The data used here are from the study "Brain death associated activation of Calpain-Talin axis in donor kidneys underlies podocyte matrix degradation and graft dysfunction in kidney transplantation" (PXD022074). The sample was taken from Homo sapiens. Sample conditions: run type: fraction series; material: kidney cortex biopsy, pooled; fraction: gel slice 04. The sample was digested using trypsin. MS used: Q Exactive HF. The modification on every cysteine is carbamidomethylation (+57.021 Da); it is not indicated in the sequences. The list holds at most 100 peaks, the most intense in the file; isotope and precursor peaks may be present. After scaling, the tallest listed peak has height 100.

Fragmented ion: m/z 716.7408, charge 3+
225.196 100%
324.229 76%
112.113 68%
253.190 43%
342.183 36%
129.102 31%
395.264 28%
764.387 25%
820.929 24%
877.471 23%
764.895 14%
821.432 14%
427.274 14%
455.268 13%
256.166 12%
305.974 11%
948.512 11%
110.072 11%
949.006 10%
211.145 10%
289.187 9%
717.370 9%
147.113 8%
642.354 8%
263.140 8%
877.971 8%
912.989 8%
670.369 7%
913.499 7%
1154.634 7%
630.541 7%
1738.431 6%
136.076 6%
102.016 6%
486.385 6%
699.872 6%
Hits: {"(+26.02)-LLAALLEDEGGSGRPLLQAAK": "outside chance"}
Precursor neutral mass: 2147.201 Da
Fragment assignments:
- y1, 147.113
- y3, 289.187
- y13++, 642.354
- y14++, 699.872
- y15++, 764.387
- y16++, 820.929
- y17++, 877.471
- y18++, 912.989
- y19++, 948.512
- y20+++, 670.369
- b2, 253.190
- b3, 324.229
- b4, 395.264
- y1-H2O, 129.102
- a1, 112.113
- a2, 225.196
- int. PL, 211.145
- int. LAA, 256.166
- y15++ isotope, 764.895
- y16++ isotope, 821.432
- y17++ isotope, 877.971
- y19++ isotope, 949.006